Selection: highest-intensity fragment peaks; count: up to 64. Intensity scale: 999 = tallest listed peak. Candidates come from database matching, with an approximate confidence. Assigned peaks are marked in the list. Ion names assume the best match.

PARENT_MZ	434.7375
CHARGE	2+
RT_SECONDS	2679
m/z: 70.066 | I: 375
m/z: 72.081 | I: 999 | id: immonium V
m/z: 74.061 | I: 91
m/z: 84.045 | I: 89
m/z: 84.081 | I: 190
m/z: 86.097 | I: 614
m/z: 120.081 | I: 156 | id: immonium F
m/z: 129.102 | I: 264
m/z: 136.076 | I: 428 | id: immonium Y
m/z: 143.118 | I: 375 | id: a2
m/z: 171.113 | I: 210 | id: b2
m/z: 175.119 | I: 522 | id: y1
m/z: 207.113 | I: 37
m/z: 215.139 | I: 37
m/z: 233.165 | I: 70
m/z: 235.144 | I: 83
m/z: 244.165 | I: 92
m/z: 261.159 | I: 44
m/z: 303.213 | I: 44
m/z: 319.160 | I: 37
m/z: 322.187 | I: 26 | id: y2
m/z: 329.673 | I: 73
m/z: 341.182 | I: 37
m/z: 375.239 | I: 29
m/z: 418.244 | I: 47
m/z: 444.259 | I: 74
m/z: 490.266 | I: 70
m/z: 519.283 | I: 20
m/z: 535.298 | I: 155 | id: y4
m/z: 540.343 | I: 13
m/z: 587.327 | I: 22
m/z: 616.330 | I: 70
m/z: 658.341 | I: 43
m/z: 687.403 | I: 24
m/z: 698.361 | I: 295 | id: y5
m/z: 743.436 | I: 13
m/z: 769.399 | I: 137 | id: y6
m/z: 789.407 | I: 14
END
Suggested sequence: VAYVNFR (near certain)
Theoretical neutral mass: 867.4603 Da
Precursor mass error: +0.2 ppm
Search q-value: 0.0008
Measured neutral mass: 867.460 Da

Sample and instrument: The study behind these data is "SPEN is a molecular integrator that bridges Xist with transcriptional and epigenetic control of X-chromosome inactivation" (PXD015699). Sample from Mus musculus. Conditions of this sample: material: nuclear extract; extract: GFP-trap immunoprecipitate. Enzyme: trypsin. The fragmentation method was HCD, and the measurements were made on Q Exactive HF-X.